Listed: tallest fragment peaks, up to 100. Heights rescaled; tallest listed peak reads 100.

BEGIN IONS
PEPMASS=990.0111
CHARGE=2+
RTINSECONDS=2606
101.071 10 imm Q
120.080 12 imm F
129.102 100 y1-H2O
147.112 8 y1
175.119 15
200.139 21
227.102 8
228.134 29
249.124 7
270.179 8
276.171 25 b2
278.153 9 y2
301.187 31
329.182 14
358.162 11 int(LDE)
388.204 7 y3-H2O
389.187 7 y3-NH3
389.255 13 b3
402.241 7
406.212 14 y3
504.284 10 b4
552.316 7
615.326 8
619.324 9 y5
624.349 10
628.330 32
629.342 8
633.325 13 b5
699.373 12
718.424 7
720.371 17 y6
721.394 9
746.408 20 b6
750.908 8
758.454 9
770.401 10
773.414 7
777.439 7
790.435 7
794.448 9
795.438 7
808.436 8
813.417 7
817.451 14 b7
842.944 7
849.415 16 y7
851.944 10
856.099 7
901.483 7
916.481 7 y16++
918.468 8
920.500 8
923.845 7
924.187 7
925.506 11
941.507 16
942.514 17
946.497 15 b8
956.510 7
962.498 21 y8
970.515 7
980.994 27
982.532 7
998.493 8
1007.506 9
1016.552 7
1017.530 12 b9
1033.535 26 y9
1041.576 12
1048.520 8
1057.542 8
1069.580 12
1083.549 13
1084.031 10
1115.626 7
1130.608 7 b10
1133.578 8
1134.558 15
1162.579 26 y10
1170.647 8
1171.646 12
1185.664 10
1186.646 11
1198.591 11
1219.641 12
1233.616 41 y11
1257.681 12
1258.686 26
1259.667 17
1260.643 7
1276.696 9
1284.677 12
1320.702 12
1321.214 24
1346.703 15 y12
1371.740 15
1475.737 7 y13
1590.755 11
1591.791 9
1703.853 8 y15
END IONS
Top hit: FKLDEIAEALETNVQMK
Confidence: near certain
Precursor error: -0.2 ppm
From protein: Alcohol dehydrogenase zinc-binding domain protein (Amuc_2116, B2UPP7)
Residues: 343-359
Species: Akkermansia muciniphila

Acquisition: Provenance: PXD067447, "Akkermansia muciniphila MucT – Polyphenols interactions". Sample species: Akkermansia muciniphila ATCC BAA-835. Sample conditions: strain: MucT (ATCC BAA-835); material: cells; medium: basal medium; treatment: vehicle control; time: 21 h. Digestion was done with trypsin. Spectra were acquired by HCD fragmentation; the instrument was Orbitrap Exploris 480.